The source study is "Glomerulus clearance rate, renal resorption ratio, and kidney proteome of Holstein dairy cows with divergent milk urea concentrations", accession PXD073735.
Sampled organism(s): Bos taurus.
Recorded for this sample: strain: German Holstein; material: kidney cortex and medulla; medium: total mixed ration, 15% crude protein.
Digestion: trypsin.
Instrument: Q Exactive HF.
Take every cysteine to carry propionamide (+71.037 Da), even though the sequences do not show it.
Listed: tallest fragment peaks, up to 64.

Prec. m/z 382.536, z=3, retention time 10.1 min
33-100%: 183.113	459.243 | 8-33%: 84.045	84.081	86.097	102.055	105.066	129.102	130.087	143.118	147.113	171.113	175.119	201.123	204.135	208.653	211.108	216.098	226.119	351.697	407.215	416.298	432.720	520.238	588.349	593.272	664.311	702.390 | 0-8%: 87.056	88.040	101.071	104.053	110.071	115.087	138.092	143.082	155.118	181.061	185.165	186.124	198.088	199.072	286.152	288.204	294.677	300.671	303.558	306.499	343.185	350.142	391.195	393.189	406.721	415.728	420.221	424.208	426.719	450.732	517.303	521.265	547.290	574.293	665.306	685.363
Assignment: EVSQNGDLRK
Conf.: 99%
Mods: none
Share of listed intensity explained: 49%
Protein's organism: Bos taurus
Precursor neutral mass: 1144.586 Da
Order taken from the database: E1-V2, G6-D7, L8-R9
Assigned peaks:
459.243: y8^2
147.113: y1
702.390: y6
407.215: y7-NH3^2
129.102: y1-H2O
84.081: immonium K-NH3
86.097: immonium L/I
201.123: a2
84.045: immonium E-H2O
416.298: y3
351.697: y6^2
211.108: b2-H2O
102.055: a1
208.653: y3^2
588.349: y5
130.087: y1-NH3
685.363: y6-NH3
406.721: y7-H2O^2
101.071: immonium Q
87.056: immonium N
306.499: y8^3
415.728: y7^2
88.040: immonium D
450.732: y8-NH3^2
294.677: y5^2
343.185: y6-NH3^2